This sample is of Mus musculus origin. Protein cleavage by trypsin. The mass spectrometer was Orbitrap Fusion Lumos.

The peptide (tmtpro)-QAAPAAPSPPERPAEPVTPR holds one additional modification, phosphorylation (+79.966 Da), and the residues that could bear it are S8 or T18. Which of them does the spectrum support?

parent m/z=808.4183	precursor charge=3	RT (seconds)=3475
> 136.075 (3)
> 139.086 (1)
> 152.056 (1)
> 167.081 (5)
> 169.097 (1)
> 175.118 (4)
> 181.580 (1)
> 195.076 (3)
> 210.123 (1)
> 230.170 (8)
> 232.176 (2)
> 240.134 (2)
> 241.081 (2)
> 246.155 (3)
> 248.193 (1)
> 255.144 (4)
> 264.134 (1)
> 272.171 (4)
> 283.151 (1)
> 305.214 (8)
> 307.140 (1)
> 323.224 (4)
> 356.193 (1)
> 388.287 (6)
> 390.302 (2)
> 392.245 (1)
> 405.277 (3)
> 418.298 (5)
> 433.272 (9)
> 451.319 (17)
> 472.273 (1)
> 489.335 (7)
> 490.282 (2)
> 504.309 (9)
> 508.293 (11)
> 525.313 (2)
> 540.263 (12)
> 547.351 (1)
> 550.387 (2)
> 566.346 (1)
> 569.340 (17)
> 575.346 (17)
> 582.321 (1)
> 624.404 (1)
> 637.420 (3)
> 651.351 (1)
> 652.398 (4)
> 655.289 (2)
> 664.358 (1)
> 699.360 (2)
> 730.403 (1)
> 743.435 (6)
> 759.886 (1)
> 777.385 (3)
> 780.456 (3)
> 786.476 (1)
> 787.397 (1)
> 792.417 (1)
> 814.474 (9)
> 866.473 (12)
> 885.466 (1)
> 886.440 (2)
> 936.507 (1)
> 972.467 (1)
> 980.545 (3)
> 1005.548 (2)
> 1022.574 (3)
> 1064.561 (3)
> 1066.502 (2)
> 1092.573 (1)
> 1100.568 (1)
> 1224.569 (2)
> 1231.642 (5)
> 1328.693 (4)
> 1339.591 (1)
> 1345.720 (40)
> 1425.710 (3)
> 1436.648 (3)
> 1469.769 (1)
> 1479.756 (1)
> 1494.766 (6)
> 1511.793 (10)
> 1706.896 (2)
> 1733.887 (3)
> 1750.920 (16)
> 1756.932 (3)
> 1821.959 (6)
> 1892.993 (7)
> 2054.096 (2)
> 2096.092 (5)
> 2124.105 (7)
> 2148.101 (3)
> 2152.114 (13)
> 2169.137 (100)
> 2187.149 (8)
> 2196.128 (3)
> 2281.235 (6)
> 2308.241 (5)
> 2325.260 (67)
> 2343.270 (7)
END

Result: site S8, (tmtpro)-QAAPAAPS(ph)PPERPAEPVTPR. S8 fits y5 at 569.340, y8 at 866.473 and y12 at 1345.720; the alternative, T18, fails to.

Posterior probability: 99%
Peak identities: 1345.720: y12, 575.346: b3, 569.340: y5, 1750.920: y17-H3PO4, 866.473: y8, 1511.793: y14-H3PO4, 504.309: b2, 433.272: b1, 814.474: b6, 305.214: cleaved tag, 1892.993: y19-H3PO4, 1821.959: y18-H3PO4, 743.435: b5, 1231.642: y11-NH3, 175.118: y1, 272.171: y2, 255.144: y2-NH3, 1328.693: y12-NH3, 980.545: b8-H3PO4, 1756.932: b15-H3PO4, 405.277: a1, 1022.574: y9, 2054.096: b18-H3PO4, 240.134: internal AAP, 1005.548: y9-NH3, 547.351: a3, 356.193: y3-NH3, 730.403: b12-H3PO4++, 786.476: a6, 664.358: y12-H2O++